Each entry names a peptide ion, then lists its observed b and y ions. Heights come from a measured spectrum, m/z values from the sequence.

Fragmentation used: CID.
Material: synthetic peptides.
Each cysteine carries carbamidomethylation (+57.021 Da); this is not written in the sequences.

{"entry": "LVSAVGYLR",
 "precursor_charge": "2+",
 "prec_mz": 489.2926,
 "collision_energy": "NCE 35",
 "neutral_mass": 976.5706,
 "masses": [765.425,508.288,213.160,470.297,607.356,371.229,451.266,678.393,383.216,300.192,288.203,527.319,690.382,803.466,864.494,175.119,432.751,304.182,254.648],
 "heights": [1000,430,282,255,169,71,71,60,50,37,34,34,20,15,14,10,8,2,2],
 "assignment": ["y7","y4","b2","b5","y5","b4","y3","y6","y7²⁺","b3","y2","b6","b7","b8","y8","y1","y8²⁺","y5²⁺","y4²⁺"]}

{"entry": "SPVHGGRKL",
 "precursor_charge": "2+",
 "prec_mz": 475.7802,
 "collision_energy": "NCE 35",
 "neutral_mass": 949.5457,
 "masses": [334.204,530.341,667.400,410.233,383.738,432.264,421.219,766.468,284.160,185.092,237.163,691.363,260.197,346.185,819.458,535.262,239.624,416.298,211.113,265.674,268.135],
 "heights": [1000,701,660,466,431,225,213,113,70,53,45,40,31,13,6,4,3,3,3,2,2],
 "assignment": ["y6²⁺","y5","y6","b8²⁺","y7²⁺","y8²⁺","b4","y7","b3","b2","y4²⁺","b7","y2","b7²⁺","b8","b6","b5²⁺","y3","b4²⁺","y5²⁺","b6²⁺"]}

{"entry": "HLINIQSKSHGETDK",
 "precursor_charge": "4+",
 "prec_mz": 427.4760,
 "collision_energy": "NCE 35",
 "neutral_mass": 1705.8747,
 "masses": [520.930,494.738,478.277,486.251,549.251,558.768,523.946,386.884,387.175,591.361,410.542,251.150,448.905,672.331,672.855,615.310,451.222,363.187,364.234,296.184,372.848,147.113,773.342,511.293,579.823,482.588,492.230,360.214,608.333,330.161,686.310,239.642,341.198,719.420,262.140,467.777,275.129,312.187,728.873,301.151,229.442,806.452,901.437,988.469,723.378,182.097,182.621,785.415,934.547,780.892,258.452,1021.579,126.079],
 "heights": [1000,947,658,353,324,276,225,198,198,186,169,156,122,96,96,77,72,69,68,68,64,62,56,50,49,38,35,35,34,33,28,23,18,16,15,13,11,10,9,5,4,4,4,3,2,2,2,2,2,2,1,1,1],
 "assignment": ["b14³⁺","y9²⁺","b4","y13³⁺","y5","y10²⁺","y14³⁺","b10³⁺","y7²⁺","b5","y11³⁺","b2","b12³⁺","y12²⁺","b12²⁺","y11²⁺","y8²⁺","y3","b3","b5²⁺","y10³⁺","y1","y7","b9²⁺","b10²⁺","b13³⁺","y4","b6²⁺","b11²⁺","y9³⁺","y6","b4²⁺","b9³⁺","b6","y2","b8²⁺","y5²⁺","b8³⁺","y13²⁺","y8³⁺","y6³⁺","b7","y8","y9","b13²⁺","y3²⁺","b3²⁺","y14²⁺","b8","b14²⁺","y7³⁺","b9","b2²⁺"]}

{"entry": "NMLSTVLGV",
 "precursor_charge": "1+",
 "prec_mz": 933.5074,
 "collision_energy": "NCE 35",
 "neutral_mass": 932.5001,
 "masses": [759.407,646.323,816.428,359.175,688.424,575.340,488.308,547.254,446.207,288.192,819.464,387.260],
 "heights": [1000,884,407,134,106,95,44,43,27,17,12,11],
 "assignment": ["b7","b6","b8","b3","y7","y6","y5","b5","b4","y3","y8","y4"]}

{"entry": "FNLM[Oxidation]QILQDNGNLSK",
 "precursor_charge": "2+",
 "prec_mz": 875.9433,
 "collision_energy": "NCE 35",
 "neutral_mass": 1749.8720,
 "masses": [988.506,747.363,763.381,745.388,1101.590,632.336,1229.648,1004.523,1119.550,650.297,1376.684,518.293,522.238,1517.742,688.846,375.203,615.328,347.229,1233.593,1404.658,461.272,802.409,262.119,1604.774,1489.768,1290.615,374.185,551.299,438.215,876.465,1603.811,875.422],
 "heights": [1000,534,443,313,294,259,239,235,142,125,123,122,114,104,94,80,63,55,51,50,46,40,36,34,33,18,5,5,4,3,2,1],
 "assignment": ["y9","y7","b6","y13²⁺","y10","y6","y11","b8","b9","b5","y12","y5","b4","b13","y12²⁺","b3","y11²⁺","y3","b10","b12","y4","y14²⁺","b2","b14","y13","b11","y7²⁺","y10²⁺","y8²⁺","b7","y14","y8"]}

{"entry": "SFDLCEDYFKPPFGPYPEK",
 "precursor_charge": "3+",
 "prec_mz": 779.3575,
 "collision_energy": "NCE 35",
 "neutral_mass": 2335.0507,
 "masses": [937.427,516.263,993.969,857.412,1031.520,580.311,350.135,735.377,1177.451,1305.546,792.890,653.845,1306.683,934.467,701.803,752.292,463.219,1159.615,690.346,1030.382,235.108,623.249,867.319,633.324,750.329,373.208,837.414,467.737,823.863,276.155,852.374,1125.017,900.901,1095.480,536.271,653.276,1469.746,419.211,1703.741,317.166,1646.720,1713.816],
 "heights": [1000,560,559,339,239,219,164,138,124,85,66,63,57,55,52,52,51,50,45,45,41,39,35,31,23,22,18,12,10,9,9,7,7,6,5,5,4,2,1,1,1,1],
 "assignment": ["y15²⁺","y9²⁺","y16²⁺","y14²⁺","y9","y10²⁺","b3","y12²⁺","b9","b10","y13²⁺","y11²⁺","y11","y8","b11²⁺","b6","b4","y10","y6","b8","b2","b5","b7","y5","b12²⁺","y3","y7","y8²⁺","b13²⁺","y2","b14²⁺","y18²⁺","b15²⁺","b18²⁺","y4","b10²⁺","y12","y7²⁺","b14","y5²⁺","b13","y14"]}

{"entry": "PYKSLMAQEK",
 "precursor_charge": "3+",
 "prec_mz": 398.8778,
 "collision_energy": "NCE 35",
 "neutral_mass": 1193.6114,
 "masses": [475.251,549.287,606.292,476.250,467.755,389.218,806.408,295.171,303.649,524.760,360.691,261.123,460.239,147.113,589.334,720.375,276.155,404.214,719.376,238.129,238.629,791.412,195.113,919.471,202.611,934.503,138.581],
 "heights": [1000,958,449,251,236,178,165,142,132,128,92,88,83,68,67,55,54,49,44,41,41,16,12,9,6,4,1],
 "assignment": ["y4","y9²⁺","y5","b4","y8²⁺","b3","y7","b5²⁺","y5²⁺","b9²⁺","b6²⁺","b2","b8²⁺","y1","b5","b6","y2","y3","y6","y4²⁺","b4²⁺","b7","b3²⁺","b8","y3²⁺","y8","y2²⁺"]}

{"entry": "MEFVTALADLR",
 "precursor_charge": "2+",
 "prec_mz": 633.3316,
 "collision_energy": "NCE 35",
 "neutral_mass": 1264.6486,
 "masses": [759.436,587.351,474.267,403.230,1005.573,792.396,863.433,658.388,288.203,679.312,507.227,608.275,858.504,408.159,261.090,567.811,503.290,978.460,1091.544,1134.615,380.222,294.179],
 "heights": [1000,974,949,858,788,659,642,527,421,417,352,336,329,295,283,267,235,196,54,45,25,11],
 "assignment": ["y7","y5","y4","y3","y9","b7","b8","y6","y2","b6","b4","b5","y8","b3","b2","y10²⁺","y9²⁺","b9","b10","y10","y7²⁺","y5²⁺"]}

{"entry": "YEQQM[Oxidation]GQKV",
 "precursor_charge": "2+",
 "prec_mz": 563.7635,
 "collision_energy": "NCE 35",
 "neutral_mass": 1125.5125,
 "masses": [881.346,834.414,293.113,246.181,417.711,431.261,696.266,706.355,578.297,505.224,421.172,549.230,482.232,753.287,963.456,374.240,1009.441,353.681,289.652],
 "heights": [1000,935,553,412,398,387,344,332,287,243,239,187,112,85,55,40,27,8,2],
 "assignment": ["b7","y7","b2","y2","y7²⁺","y4","b5","y6","y5","b8²⁺","b3","b4","y8²⁺","b6","y8","y3","b8","y6²⁺","y5²⁺"]}

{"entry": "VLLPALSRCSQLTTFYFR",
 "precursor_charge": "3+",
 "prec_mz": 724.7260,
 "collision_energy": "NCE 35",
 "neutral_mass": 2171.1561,
 "masses": [923.967,980.509,613.340,834.414,669.882,632.319,733.367,326.244,783.380,947.499,213.160,485.251,925.995,875.441,770.929,607.418,839.922,999.529,494.334,844.464,1075.557,694.450,1010.582,1037.051,538.282,1097.614,367.187,549.310,423.297,850.551,322.187,1162.589,1338.756,474.253,425.779,243.129,1322.620,1225.672],
 "heights": [1000,267,76,73,66,65,63,59,57,40,27,24,23,22,17,14,14,13,13,12,12,11,10,9,7,6,4,3,3,3,3,3,2,2,2,1,1,1],
 "assignment": ["y15²⁺","y16²⁺","b11²⁺","y6","b12²⁺","y4","y5","b3","y12²⁺","y7","b2","y3","b16²⁺","y14²⁺","b14²⁺","b6","y13²⁺","b17²⁺","b5","b15²⁺","y8","b7","b9","y17²⁺","y8²⁺","b10","y5²⁺","b10²⁺","b4","b8","y2","y9","b12","y7²⁺","b8²⁺","y3²⁺","y10","b11"]}

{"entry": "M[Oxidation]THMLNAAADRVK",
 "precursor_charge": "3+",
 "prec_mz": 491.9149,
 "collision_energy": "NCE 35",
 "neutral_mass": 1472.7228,
 "masses": [588.346,613.327,664.316,517.190,517.309,659.383,408.181,544.798,330.195,815.354,443.699,614.782,294.677,744.317,201.645,372.662,402.282,422.735,479.218,479.277,365.714,249.090,730.421,663.851,630.274,386.149,886.391,536.731,1072.455,147.113,844.464,246.181,957.428,957.548,259.099,259.158,193.578,1088.588],
 "heights": [1000,814,393,348,348,337,311,278,258,250,178,175,145,123,114,108,105,97,90,90,87,78,76,69,64,62,56,51,49,25,20,19,18,18,17,17,8,4],
 "assignment": ["y5","y11²⁺","b12²⁺","b4","y4","y6","b7²⁺","y10²⁺","y6²⁺","b7","b8²⁺","b11²⁺","y5²⁺","b6","y3²⁺","b6²⁺","y3","y8²⁺","b9²⁺","y9²⁺","y7²⁺","b2","y7","y12²⁺","b5","b3","b8","b10²⁺","b10","y1","y8","y2","b9","y9","b4²⁺","y4²⁺","b3²⁺","y10"]}

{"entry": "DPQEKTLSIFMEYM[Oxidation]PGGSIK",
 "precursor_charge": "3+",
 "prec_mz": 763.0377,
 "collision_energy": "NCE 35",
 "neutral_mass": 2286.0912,
 "masses": [558.325,705.360,868.423,865.394,997.466,710.345,699.331,1012.531,638.291,913.921,1014.458,1128.506,791.877,645.824,899.447,580.303,1159.599,738.349,909.462,434.715,970.942,942.431,812.415,794.891,564.757,694.833,1071.000,973.984,845.415,506.769,347.229,404.250,598.283,470.188,260.197,499.237,1086.539,461.272,1275.575,341.146,1419.682,353.184,1290.640,450.227,231.140,350.169,1582.746,1388.659,1689.823],
 "heights": [1000,602,437,343,340,334,209,179,175,165,138,132,129,127,126,119,118,109,108,106,102,91,90,85,84,75,74,69,64,55,52,51,50,49,45,44,40,38,36,27,24,19,19,13,9,8,6,1,1],
 "assignment": ["y6","y7","y8","b14²⁺","y9","b12²⁺","b6","b9","y11²⁺","b15²⁺","b18²⁺","y10","b13²⁺","b11²⁺","b8","b10²⁺","b10","y13²⁺","y16²⁺","y8²⁺","b17²⁺","b16²⁺","b7","y14²⁺","y10²⁺","y12²⁺","b19²⁺","y17²⁺","y15²⁺","b9²⁺","y3","y4","b5","b4","y2","y9²⁺","y19²⁺","y5","y11","b3","b12","y7²⁺","b11","b8²⁺","y5²⁺","b6²⁺","b13","y12","y15"]}

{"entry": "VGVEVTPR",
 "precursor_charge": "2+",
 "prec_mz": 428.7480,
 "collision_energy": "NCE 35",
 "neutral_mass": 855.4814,
 "masses": [601.330,350.703,472.288,373.219,385.208,484.277,757.420,256.166,272.172,700.399,157.097,585.324,379.214,175.119,301.169,682.377,236.648],
 "heights": [1000,726,700,618,369,265,247,226,197,184,71,49,33,14,12,7,1],
 "assignment": ["y5","y6²⁺","y4","y3","b4","b5","y7","b3","y2","y6","b2","b6","y7²⁺","y1","y5²⁺","b7","y4²⁺"]}

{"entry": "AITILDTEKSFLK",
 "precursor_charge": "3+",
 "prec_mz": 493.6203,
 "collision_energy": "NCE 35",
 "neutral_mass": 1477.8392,
 "masses": [647.866,185.128,597.342,484.258,540.800,426.745,399.260,286.176,376.221,610.332,666.874,704.408,407.265,627.371,512.344,260.197,536.798,147.113,622.392,494.297,857.461,728.419,204.136,493.282,985.556,1080.594,751.435,852.483],
 "heights": [1000,76,74,74,66,52,13,13,6,6,6,5,5,4,3,2,2,2,2,1,1,1,1,1,1,1,1,1],
 "assignment": ["y11²⁺","b2","y10²⁺","y8²⁺","y9²⁺","y7²⁺","b4","b3","y6²⁺","b11²⁺","b12²⁺","y12²⁺","y3","b6","b5","y2","b10²⁺","y1","y5","y4","b8","b7","y3²⁺","b9²⁺","b9","y9","y6","y7"]}